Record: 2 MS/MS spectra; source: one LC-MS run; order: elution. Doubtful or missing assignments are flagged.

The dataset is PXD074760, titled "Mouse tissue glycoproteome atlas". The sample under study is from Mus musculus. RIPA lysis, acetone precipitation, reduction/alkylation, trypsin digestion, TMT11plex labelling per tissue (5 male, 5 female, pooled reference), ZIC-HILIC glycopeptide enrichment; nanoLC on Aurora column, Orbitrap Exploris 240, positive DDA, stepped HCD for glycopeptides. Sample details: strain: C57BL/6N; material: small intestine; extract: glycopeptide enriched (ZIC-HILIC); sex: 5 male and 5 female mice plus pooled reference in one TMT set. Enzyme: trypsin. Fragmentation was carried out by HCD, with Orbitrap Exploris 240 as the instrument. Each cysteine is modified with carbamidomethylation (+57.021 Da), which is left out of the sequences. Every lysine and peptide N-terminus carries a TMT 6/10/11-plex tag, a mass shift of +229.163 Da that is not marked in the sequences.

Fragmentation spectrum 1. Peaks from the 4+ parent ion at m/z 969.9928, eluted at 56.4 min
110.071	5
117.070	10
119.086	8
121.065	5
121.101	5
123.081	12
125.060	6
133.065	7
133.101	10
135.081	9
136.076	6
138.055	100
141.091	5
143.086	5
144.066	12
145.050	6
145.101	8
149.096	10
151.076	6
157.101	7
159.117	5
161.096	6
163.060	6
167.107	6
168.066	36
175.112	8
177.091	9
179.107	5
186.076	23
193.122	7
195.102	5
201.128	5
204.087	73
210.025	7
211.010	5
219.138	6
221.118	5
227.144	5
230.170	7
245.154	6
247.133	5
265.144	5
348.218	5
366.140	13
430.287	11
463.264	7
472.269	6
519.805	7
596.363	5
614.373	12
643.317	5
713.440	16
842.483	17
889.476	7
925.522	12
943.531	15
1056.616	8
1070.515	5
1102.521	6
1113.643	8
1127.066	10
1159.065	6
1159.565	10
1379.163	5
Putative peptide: SLPSVETLGCTSVICSDKTGTLTTNQM[Oxidation]SVCR
How sure: 0.90
Next best: nothing close
Modifications: oxidation on M27
Intensity explained: 22%
Measured neutral mass: 3875.942 Da
Labelled peaks: 1102.521 y17^2+ | 1159.065 y18^2+ +I | 430.287 b2 +SL | 614.373 b4 +PS | 713.440 b5 +V | 842.483 b6 +E | 943.531 b7 +T | 1056.616 b8 +L | 1113.643 b9 +G | 1070.515 y17-CH4SO^2+ | 1127.066 y18-CH4SO^2+ | 596.363 b4-H2O | 925.522 b7-H2O | 230.170 whole tag | 1159.565 y18^2+ iso1

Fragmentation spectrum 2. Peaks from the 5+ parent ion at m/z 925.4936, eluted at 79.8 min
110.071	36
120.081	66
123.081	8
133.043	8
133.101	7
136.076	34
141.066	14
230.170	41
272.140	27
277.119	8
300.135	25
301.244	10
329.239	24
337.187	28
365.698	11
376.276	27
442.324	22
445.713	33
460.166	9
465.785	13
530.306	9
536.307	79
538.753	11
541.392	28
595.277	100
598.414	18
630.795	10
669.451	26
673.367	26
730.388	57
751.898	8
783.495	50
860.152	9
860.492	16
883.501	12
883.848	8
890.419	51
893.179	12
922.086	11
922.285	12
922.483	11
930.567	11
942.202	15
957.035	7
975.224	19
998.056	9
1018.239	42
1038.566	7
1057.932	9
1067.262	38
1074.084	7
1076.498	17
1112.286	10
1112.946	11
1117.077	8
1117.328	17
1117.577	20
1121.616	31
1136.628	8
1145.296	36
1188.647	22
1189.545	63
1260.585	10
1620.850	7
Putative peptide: QGLYELSANNFELHVSQGNHFIKFFAPWCGHCK
How sure: 0.60
Next best: nothing close
Measured neutral mass: 4622.432 Da
Labelled peaks: 376.276 y1 +K | 536.307 y2 +C | 673.367 y3 +H | 337.187 y3^2+ | 730.388 y4 +G | 365.698 y4^2+ | 890.419 y5 +C | 445.713 y5^2+ | 1076.498 y6 +W | 538.753 y6^2+ | 110.071 H immonium | 120.081 F immonium | 133.043 C(cam) immonium | 136.076 Y immonium | 230.170 whole tag